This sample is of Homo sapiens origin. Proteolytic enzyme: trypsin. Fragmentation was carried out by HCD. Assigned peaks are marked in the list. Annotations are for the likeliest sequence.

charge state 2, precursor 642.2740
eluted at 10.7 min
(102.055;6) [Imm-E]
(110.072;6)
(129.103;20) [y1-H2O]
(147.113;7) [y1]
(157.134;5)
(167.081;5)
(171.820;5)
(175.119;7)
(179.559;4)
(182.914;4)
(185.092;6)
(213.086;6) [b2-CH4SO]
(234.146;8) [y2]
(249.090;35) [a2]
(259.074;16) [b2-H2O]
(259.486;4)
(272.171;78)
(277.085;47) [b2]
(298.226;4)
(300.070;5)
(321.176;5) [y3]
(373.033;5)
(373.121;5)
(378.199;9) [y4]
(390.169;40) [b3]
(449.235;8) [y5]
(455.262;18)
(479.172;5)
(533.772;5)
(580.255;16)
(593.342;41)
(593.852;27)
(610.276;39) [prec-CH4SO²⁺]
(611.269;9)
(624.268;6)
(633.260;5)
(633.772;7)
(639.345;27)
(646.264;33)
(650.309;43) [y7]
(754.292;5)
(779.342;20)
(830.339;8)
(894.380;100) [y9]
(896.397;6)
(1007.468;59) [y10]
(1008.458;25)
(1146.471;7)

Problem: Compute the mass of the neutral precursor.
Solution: 1282.533 Da, calculated as (m/z − 1.00728) × 2.

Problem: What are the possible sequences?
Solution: {"M(ox)EIDESNAGSSK": 0.99}

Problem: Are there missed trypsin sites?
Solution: No site was missed.